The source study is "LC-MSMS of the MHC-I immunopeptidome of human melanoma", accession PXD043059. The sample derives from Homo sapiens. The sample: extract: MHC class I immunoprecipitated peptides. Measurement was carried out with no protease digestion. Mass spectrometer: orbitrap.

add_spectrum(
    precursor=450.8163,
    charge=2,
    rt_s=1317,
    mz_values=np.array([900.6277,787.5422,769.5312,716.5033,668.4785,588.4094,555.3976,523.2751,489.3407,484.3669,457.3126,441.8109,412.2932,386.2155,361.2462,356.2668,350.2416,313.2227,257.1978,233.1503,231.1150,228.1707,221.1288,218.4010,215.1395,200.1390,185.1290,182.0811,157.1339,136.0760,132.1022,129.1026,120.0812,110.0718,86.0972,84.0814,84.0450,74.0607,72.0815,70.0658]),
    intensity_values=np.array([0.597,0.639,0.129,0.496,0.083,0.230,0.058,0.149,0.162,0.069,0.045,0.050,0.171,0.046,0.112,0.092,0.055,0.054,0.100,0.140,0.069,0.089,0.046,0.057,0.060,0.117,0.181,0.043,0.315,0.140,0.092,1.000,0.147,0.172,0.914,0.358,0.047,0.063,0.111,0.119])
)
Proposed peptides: {"LAKVKKTL": "99%"}
Modified residues: none | Precursor mass error: +1.4 ppm | Cleavages seen: 7 of 7 | Protein's organism: Homo sapiens | Precursor neutral mass: 899.618 Da
Ion assignments: {"86.0972": "immonium L/I", "787.5422": "y7", "900.6277": "parent", "716.5033": "y6", "84.0814": "immonium K-NH3", "157.1339": "a2", "588.4094": "y5", "185.1290": "b2", "412.2932": "b4", "489.3407": "y4", "233.1503": "y2", "769.5312": "b7", "200.1390": "internal AK", "361.2462": "y3", "72.0815": "immonium V", "257.1978": "internal KK", "132.1022": "y1", "356.2668": "internal KVK", "228.1707": "internal KV", "668.4785": "b6", "74.0607": "immonium T", "215.1395": "y2-H2O", "350.2416": "y6-NH3++", "313.2227": "b3", "441.8109": "parent-H2O++", "457.3126": "internal VKKT"}